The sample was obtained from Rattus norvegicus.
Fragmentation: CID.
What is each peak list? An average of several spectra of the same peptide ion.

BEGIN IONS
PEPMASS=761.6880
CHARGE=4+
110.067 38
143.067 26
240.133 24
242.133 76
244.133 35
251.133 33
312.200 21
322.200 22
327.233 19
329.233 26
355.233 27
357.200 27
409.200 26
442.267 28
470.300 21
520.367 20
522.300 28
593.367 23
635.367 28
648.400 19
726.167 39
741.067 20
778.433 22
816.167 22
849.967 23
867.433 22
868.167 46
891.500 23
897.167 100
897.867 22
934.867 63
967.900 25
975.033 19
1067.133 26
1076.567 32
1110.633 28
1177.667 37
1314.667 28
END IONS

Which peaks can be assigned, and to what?
* 520.367 = y4
* 648.400 = y5
* 891.500 = y7
* 1076.567 = y9
* 1177.667 = y10
* 1314.667 = y11
* 849.967 = y15(2+)
* 975.033 = y17(2+)
* 1067.133 = y19(2+)
* 1110.633 = y20(2+)
* 778.433 = y21(3+)
* 868.167 = y24(3+)
* 897.167 = y25(3+)
* 934.867 = y26(3+)
* 967.900 = y27(3+)
* 726.167 = y27(4+)
* 355.233 = b4
* 442.267 = b5
* 244.133 = int. SGV

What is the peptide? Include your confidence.
AAVLSGVLLSALHLAISLHTNAQDQFLLK
ID confidence: firm, 99%